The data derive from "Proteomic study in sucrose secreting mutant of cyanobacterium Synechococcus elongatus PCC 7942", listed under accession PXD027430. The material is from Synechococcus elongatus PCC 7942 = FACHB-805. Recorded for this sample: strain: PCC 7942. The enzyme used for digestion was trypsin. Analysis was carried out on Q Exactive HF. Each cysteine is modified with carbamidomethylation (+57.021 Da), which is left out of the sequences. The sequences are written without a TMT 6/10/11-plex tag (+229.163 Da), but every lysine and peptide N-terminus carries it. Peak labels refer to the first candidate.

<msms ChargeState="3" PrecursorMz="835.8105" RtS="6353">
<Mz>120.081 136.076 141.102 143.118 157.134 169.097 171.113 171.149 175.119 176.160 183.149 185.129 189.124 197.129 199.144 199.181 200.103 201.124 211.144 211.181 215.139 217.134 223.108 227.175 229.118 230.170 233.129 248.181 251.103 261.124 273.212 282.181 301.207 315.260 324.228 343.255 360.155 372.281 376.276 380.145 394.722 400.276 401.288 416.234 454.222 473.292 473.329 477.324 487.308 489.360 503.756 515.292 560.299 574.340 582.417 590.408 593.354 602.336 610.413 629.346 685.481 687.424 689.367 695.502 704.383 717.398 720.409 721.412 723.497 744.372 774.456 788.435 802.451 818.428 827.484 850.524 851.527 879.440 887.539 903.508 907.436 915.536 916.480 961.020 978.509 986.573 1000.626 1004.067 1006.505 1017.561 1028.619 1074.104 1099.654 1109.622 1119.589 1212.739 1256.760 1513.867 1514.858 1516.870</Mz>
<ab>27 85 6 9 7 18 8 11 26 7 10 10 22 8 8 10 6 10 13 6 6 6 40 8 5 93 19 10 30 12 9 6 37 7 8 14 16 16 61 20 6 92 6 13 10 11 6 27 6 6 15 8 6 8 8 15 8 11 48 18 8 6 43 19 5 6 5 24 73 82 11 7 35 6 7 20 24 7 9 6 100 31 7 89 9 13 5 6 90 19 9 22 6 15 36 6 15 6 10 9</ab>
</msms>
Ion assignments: 189.12: y2; 343.26: b1; 400.28: b2; 629.35: b4; 744.37: b5; 907.44: b6; 1006.51: b7; 1119.59: b8; 903.51: b12(2+); 961.02: b13(2+); 1017.56: b14(2+); 1074.10: b15(2+); 1109.62: b16(2+); 171.11: y2-H2O; 315.26: a1; 372.28: a2; 879.44: a6; 978.51: a7; 574.34: internal-SEK; 602.34: internal-EKD; 687.42: internal-LSEK; 689.37: internal-SEKD; 136.08: imm(Y); 230.17: intact tag
Likeliest peptide: LGNDDYVLLSEKDILAVVA (prob. 99%)
Calculated monoisotopic mass: 2504.4144 Da
Precursor error: -1.9 ppm
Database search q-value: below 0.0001
Organism: Synechococcus elongatus
Precursor neutral mass: 2504.410 Da